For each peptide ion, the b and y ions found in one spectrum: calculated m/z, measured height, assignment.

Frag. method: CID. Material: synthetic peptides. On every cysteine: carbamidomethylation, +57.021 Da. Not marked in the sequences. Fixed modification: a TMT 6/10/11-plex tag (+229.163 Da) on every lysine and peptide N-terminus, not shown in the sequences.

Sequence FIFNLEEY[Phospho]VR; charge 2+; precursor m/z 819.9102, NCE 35
274.187  2 y2, 377.239  88 b1, 388.155  4 y5^2, 444.697  9 y6^2, 490.323  85 b2, 501.718  9 y7^2, 517.217  37 y3, 575.252  12 y8^2,
631.794  11 y9^2, 637.391  57 b3, 646.260  61 y4, 751.434  68 b4, 775.302  78 y5, 864.518  45 b5, 888.386  60 y6, 993.561  93 b6,
1002.429  54 y7, 1122.603  41 b7, 1149.498  100 y8, 1262.582  83 y9, 1365.633  18 b8, 1464.701  21 b9

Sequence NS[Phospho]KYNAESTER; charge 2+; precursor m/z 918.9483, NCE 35
304.162  6 y2, 344.213  19 b1, 403.686  2 y7^2, 405.209  10 y3, 485.217  1 y8^2, 492.241  100 y4, 511.211  10 b2, 573.291  4 b5^2,
608.810  1 b6^2, 621.284  17 y5, 663.846  19 y9^2, 673.331  4 b7^2, 692.321  35 y6, 716.847  2 b8^2, 747.345  9 y10^2, 767.371  1 b9^2,
806.364  36 y7, 831.892  19 b10^2, 969.427  49 y8, 1031.533  18 b4, 1145.576  18 b5, 1216.613  9 b6, 1326.685  81 y9, 1345.655  51 b7,
1493.683  7 y10, 1662.778  30 b10